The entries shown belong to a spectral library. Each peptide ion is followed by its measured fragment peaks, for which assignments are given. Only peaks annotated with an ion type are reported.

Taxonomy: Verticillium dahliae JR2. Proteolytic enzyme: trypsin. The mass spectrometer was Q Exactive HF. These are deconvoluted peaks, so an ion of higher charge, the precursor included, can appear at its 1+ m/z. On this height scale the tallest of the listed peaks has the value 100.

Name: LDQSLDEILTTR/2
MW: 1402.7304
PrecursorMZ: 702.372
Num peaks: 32
101.071 27 imm. Q
175.119 23 y1
198.088 9 internal QS-H2O
201.123 15 a2
215.139 3 internal LT
216.097 9 internal QS
229.118 26 b2
244.094 16 internal DQ
245.077 4 internal DE
276.167 9 y2
313.114 10 internal DQS-H2O
329.183 4 a3
331.126 3 internal DQS
357.176 15 b3
377.215 28 y3
426.197 13 b4-H2O
427.186 9 b4-NH3
444.208 9 b4
445.195 2 internal SLDE
490.299 43 y4
529.301 3 a5
557.292 2 b5
579.308 9 y10-H2O 2+
603.384 37 y5
714.417 3 y6-H2O
732.428 44 y6
847.452 100 y7
960.535 57 y8
1029.555 4 y9-H2O
1047.569 99 y9
1158.600 13 y10-NH3
1175.620 10 y10
How sure: 0.99